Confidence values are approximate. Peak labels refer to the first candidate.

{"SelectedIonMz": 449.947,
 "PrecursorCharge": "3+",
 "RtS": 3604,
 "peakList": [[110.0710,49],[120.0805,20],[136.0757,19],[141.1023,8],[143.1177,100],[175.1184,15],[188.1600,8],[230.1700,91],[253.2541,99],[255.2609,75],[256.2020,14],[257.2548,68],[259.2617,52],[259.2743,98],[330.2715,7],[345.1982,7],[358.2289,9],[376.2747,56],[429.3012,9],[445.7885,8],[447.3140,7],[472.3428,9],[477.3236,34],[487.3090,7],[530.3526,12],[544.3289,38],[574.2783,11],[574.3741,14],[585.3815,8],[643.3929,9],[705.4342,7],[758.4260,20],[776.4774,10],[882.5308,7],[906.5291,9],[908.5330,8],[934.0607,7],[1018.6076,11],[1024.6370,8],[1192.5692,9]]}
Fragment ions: {"y(1)": 376.2747, "y(2)": 477.3236, "y(4)": 705.4342, "b(2)": 429.3012, "b(3)": 544.3289, "b(4)": 643.3929, "b(5)": 758.4260, "a(1)": 330.2715, "cleaved tag": 230.1700}
Candidate: K(tmt)ADVDITK(tmt)
ID confidence: 90%
Other candidates: -
Molecular formula: C54[13C]8H108N12[15N]2O18
Backbone bonds with an ion: 6 of 7
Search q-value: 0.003
Taxon: Mytilus galloprovincialis
Measured neutral mass: 1346.819 Da
Order not shown by the fragments: K1-A2

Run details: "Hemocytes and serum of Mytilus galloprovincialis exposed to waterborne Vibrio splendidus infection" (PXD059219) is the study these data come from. The sample derives from Mytilus galloprovincialis. Mediterranean mussels were challenged with waterborne Vibrio splendidus for 24 hours and hemolymph proteomes were compared with unchallenged controls. Hemocytes and serum were analysed separately, each as a TMT 10-plex of 5 control and 5 infected pools, fractionated into 8 high-pH fractions. Digestion enzyme: trypsin. Data acquired on LTQ Orbitrap Elite.